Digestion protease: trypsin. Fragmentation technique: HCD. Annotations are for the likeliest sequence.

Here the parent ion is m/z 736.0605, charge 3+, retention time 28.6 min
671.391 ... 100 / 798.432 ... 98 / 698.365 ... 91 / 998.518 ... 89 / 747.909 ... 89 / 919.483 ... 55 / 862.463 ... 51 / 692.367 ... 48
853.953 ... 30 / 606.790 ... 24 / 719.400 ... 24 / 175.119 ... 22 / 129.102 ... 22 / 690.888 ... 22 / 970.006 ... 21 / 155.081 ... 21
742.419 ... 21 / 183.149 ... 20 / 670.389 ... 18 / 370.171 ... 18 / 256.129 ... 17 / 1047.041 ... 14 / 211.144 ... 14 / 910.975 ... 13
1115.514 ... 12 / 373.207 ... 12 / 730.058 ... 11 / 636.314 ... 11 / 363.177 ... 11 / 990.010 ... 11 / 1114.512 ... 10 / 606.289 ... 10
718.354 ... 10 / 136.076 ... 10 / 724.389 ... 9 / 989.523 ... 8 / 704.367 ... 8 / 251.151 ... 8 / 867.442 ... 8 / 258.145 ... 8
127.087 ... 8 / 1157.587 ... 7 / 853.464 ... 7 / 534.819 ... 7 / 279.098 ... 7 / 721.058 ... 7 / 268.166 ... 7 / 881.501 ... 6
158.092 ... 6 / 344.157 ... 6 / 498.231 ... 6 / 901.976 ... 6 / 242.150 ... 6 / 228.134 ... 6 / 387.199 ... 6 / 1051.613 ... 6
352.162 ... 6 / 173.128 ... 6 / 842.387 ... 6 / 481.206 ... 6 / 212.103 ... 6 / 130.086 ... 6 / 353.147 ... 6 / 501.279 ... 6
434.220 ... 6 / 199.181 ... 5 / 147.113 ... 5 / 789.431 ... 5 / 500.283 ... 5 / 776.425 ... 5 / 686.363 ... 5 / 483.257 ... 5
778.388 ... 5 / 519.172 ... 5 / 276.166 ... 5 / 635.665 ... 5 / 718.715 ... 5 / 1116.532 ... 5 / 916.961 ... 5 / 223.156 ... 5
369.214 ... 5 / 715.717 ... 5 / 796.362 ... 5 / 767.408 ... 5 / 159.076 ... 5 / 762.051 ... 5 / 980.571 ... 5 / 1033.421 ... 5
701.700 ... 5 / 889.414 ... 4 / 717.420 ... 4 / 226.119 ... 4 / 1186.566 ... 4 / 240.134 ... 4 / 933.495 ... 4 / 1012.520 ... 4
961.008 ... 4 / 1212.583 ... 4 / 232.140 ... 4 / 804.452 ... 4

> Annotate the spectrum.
{"175.119": "y1", "232.140": "y2", "742.419": "y7", "534.819": "y10 2+", "690.888": "y13 2+", "719.400": "y14 2+", "747.909": "y15 2+", "798.432": "y16 2+", "862.463": "y17 2+", "919.483": "y18 2+", "970.006": "y19 2+", "998.518": "y20 2+", "1047.041": "y21 2+", "698.365": "y21 3+", "211.144": "b2", "268.166": "b3", "369.214": "b4", "483.257": "b5", "158.092": "y1-NH3", "881.501": "y8-NH3", "980.571": "y9-NH3", "789.431": "y16-H2O 2+", "853.464": "y17-H2O 2+", "853.953": "y17-NH3 2+", "910.975": "y18-NH3 2+", "961.008": "y19-H2O 2+", "990.010": "y20-NH3 2+", "183.149": "a2", "730.058": "precursor-H2O 3+", "127.087": "internal PG-CO", "155.081": "internal PG", "159.076": "internal GT", "212.103": "internal GGP", "256.129": "internal PGT", "344.157": "internal TNQ", "370.171": "internal PGTN", "498.231": "internal PGTNQ"}

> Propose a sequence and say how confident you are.
  LPGTNQTGGPSQAVRPITQAGR (99%)